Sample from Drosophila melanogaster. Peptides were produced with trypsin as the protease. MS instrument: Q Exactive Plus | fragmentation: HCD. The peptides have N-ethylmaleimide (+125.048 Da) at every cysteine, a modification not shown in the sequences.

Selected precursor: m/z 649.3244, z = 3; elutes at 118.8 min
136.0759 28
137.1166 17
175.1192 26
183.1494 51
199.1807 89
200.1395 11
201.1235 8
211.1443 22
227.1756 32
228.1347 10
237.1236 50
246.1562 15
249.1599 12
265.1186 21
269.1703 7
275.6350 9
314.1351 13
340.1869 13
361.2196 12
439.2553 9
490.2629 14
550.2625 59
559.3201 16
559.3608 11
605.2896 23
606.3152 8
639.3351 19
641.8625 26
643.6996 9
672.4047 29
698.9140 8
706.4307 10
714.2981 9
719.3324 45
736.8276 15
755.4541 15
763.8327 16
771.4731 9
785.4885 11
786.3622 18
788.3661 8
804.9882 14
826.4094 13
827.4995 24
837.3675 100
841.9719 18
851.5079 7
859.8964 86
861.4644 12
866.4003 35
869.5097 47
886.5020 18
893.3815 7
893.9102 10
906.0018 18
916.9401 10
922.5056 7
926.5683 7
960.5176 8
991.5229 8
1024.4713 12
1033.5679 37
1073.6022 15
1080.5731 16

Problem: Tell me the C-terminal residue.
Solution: The residue is arginine (R).

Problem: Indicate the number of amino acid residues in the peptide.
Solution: Length: 17 residues.

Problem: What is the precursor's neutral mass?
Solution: Neutral mass = 3 × (m/z − 1.00728) = 1944.951 Da.

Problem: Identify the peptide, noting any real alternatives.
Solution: KFLGLFSESAFNDESVR, probability 0.90

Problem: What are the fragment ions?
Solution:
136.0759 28 unknown
137.1166 17 unknown
175.1192 26 y1
183.1494 51 unknown
199.1807 89 unknown
200.1395 11 unknown
201.1235 8 unknown
211.1443 22 unknown
227.1756 32 unknown
228.1347 10 unknown
237.1236 50 y4-NH3 2+
246.1562 15 unknown
249.1599 12 unknown
265.1186 21 unknown
269.1703 7 unknown
275.6350 9 unknown
314.1351 13 unknown
340.1869 13 unknown
361.2196 12 y3
439.2553 9 unknown
490.2629 14 y4
550.2625 59 unknown
559.3201 16 unknown
559.3608 11 b5
605.2896 23 y5
606.3152 8 unknown
639.3351 19 unknown
641.8625 26 unknown
643.6996 9 unknown
672.4047 29 unknown
698.9140 8 unknown
706.4307 10 b6
714.2981 9 unknown
719.3324 45 y6
736.8276 15 unknown
755.4541 15 unknown
763.8327 16 unknown
771.4731 9 unknown
785.4885 11 unknown
786.3622 18 unknown
788.3661 8 unknown
804.9882 14 unknown
826.4094 13 unknown
827.4995 24 unknown
837.3675 100 unknown
841.9719 18 unknown
851.5079 7 unknown
859.8964 86 unknown
861.4644 12 unknown
866.4003 35 y7
869.5097 47 unknown
886.5020 18 unknown
893.3815 7 unknown
893.9102 10 unknown
906.0018 18 unknown
916.9401 10 unknown
922.5056 7 b8
926.5683 7 unknown
960.5176 8 unknown
991.5229 8 b9-H2O
1024.4713 12 y9
1033.5679 37 unknown
1073.6022 15 unknown
1080.5731 16 b10

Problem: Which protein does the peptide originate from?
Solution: Electrogenic aspartate/glutamate antiporter Aralar, mitochondrial (Aralar, Q9VA73), residues 61 to 77 (not unique: other genes encoding it, 1).